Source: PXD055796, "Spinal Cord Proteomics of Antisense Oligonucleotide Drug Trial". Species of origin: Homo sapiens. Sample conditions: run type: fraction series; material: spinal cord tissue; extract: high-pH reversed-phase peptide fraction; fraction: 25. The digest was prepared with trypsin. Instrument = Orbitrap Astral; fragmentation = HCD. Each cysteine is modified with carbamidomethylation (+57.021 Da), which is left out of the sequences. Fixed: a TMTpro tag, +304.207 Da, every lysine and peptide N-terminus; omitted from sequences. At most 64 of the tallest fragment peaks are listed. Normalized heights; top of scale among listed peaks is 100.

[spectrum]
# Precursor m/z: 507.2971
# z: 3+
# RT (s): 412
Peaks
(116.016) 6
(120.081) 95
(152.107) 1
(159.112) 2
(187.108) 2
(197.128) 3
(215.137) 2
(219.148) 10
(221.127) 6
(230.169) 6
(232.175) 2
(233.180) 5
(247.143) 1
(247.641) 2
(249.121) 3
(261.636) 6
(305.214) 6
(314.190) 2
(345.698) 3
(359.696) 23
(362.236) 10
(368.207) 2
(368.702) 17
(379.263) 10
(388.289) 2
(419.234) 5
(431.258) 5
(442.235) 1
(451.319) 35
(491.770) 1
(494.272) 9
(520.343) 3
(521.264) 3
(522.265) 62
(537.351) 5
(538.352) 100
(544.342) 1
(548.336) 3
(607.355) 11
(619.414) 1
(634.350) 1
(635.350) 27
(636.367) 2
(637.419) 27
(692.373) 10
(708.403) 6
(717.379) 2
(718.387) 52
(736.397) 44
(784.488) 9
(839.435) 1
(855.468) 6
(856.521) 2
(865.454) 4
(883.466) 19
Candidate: GCLTFVSK
Assignment confidence: 0.99
Alternatives: n/a
Chemical formula: C56[13C]14H116N12[15N]4O18S | Calculated monoisotopic mass: 1518.8725 Da | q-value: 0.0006 | Organism: Homo sapiens | Neutral mass: 1518.869 Da | Order taken from the database: none
Identified fragments:
120.081	Imm-F
159.112	VS-CO internal
187.108	VS internal
197.128	LT-H2O internal
215.137	LT internal
219.148	FV-CO internal
221.127	TF-CO internal
247.143	FV internal
249.121	TF internal
305.214	intact tag
362.236	b1
451.319	y1
494.272	a2
520.343	y2-H2O
522.265	b2
538.352	y2
607.355	a3
619.414	y3-H2O
635.350	b3
637.419	y3
708.403	a4
718.387	b4-H2O
736.397	b4
784.488	y4
855.468	a5
865.454	b5-H2O
883.466	b5